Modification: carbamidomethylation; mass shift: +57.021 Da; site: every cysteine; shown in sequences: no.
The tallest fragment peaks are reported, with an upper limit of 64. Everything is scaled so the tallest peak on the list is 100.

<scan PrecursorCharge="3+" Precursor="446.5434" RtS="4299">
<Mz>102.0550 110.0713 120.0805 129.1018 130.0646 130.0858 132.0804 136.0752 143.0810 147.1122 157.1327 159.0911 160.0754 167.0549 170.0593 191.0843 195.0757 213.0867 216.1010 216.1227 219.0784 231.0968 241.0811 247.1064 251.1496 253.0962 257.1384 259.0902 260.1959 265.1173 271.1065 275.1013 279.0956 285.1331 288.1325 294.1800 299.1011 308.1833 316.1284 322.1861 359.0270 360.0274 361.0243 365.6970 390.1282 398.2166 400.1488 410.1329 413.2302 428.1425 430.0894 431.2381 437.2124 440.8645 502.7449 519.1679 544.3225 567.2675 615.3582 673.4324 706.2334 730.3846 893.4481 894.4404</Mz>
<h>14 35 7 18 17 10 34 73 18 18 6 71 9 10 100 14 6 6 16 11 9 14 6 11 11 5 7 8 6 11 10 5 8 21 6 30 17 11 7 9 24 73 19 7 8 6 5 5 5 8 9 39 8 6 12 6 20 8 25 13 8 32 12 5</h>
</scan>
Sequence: WEEYDALHFK - 0.99
PTMs: none | Calculated monoisotopic mass: 1336.6088 Da | Precursor mass error: -0.3 ppm | Intensity explained: 54% | Bonds covered: 8 of 9 | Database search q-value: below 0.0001 | Measured neutral mass: 1336.608 Da | Order taken from the database: W1-E2
Assignments:
imm(E) 102.0550
imm(H) 110.0713
imm(F) 120.0805
y1-H2O 129.1018
y1-NH3 130.0858
imm(Y) 136.0752
y1 147.1122
imm(W) 159.0911
y3^2 216.1227
int EE-CO 231.0968
int EE-H2O 241.0811
int LH 251.1496
int HF-CO 257.1384
int EE 259.0902
int YD 279.0956
int HF 285.1331
a2 288.1325
y2 294.1800
y5^2 308.1833
b2 316.1284
int ALH 322.1861
y6^2 365.6970
int LHF 398.2166
y3-H2O 413.2302
y3 431.2381
int DALH 437.2124
prec-NH3^3 440.8645
y8-H2O^2 502.7449
y4 544.3225
y9-H2O^2 567.2675
y5 615.3582
y6 730.3846
y7 893.4481

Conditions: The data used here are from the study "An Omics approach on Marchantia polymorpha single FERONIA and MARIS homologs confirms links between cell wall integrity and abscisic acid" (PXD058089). The biological material was derived from Marchantia polymorpha. Cleaved with trypsin. Fragmentation by HCD; spectra measured on Q Exactive Plus.